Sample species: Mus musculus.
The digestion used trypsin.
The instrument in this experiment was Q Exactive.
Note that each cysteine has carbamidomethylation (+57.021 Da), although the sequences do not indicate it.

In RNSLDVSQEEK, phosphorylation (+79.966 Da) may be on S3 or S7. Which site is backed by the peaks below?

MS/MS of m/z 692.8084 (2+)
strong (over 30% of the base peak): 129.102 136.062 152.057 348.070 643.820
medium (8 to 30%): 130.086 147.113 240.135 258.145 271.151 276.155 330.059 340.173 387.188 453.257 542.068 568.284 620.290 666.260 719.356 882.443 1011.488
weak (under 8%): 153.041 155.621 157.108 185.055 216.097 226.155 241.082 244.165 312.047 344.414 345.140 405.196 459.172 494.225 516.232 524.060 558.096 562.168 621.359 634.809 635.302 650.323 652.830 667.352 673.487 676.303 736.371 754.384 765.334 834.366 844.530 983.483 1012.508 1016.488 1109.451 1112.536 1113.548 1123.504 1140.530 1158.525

The modification is placed on S3, which gives RNS(+79.97)LDVSQEEK. On the basis of y5 at 620.290, b5 at 666.260 and y6 at 719.356, the site that fits is S3, not S7.

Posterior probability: 99%
Ion assignments: 147.113 (y1 +K), 276.155 (y2 +E), 405.196 (y3 +E), 620.290 (y5 +SQ), 719.356 (y6 +V), 271.151 (b2 +RN), 666.260 (b5 +S(+79.97)LD), 765.334 (b6 +V), 1109.451 (b9 +SQE), 129.102 (y1-H2O), 130.086 (y1-NH3), 258.145 (y2-H2O), 387.188 (y3-H2O), 516.232 (y4-NH3), 1016.488 (y9-H3PO4), 340.173 (b3-H3PO4), 453.257 (b4-H3PO4), 568.284 (b5-H3PO4), 667.352 (b6-H3PO4), 754.384 (b7-H3PO4), 882.443 (b8-H3PO4), 1011.488 (b9-H3PO4), 1140.530 (b10-H3PO4), 643.820 (precursor-H3PO4²⁺), 216.097 (internal SQ), 345.140 (internal SQE)